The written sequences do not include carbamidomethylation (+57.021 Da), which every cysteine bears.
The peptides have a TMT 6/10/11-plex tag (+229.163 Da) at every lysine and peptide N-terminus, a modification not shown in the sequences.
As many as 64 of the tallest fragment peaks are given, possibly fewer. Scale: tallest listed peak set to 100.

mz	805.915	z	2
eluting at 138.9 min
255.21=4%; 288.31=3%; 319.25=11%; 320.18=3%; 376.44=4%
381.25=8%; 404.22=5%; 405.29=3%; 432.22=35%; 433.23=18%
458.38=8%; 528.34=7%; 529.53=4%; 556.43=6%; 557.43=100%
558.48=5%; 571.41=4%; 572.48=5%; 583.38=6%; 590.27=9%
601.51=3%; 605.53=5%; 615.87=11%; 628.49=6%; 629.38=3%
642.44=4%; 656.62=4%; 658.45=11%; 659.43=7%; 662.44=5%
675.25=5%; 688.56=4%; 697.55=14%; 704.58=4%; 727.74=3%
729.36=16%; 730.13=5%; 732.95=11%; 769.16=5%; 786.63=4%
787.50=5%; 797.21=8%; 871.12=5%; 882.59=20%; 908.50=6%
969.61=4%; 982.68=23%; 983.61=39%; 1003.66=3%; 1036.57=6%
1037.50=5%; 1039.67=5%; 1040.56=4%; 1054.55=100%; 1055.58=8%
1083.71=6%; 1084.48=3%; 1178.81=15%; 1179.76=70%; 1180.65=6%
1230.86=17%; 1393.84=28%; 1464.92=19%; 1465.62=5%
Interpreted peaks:
y3: 381.25
y4: 528.34
y5: 642.44
y6: 729.36
y9: 1054.55
b2: 458.38
b3: 557.43
b6: 882.59
b7: 969.61
b8: 1083.71
b9: 1230.86
b10: 1393.84
b11: 1464.92
y9-H2O: 1036.57
p-H2O^2+: 797.21
b3 13C: 558.48
y9 13C: 1055.58
Top hit: DLVPDLSNFYAQ (confidence 99%)
PTMs: only the fixed ones
Matched intensity: 47%
From protein: Succinate dehydrogenase [ubiquinone] iron-sulfur subunit, mitochondrial (Sdhb, Q9CQA3)
Termini: one end was not made by the enzyme

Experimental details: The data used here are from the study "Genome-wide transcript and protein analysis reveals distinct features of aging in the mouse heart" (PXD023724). The sample was sourced from Mus musculus. Sample conditions: strain: Diversity Outbred; material: heart; mixed in run: 10 mice of ages 6, 12 and 18 months, both sexes. Peptides were produced with trypsin as the protease. MS/MS on Orbitrap Fusion, fragmentation by CID. Fragment masses are of low resolution, good to about 0.5 m/z.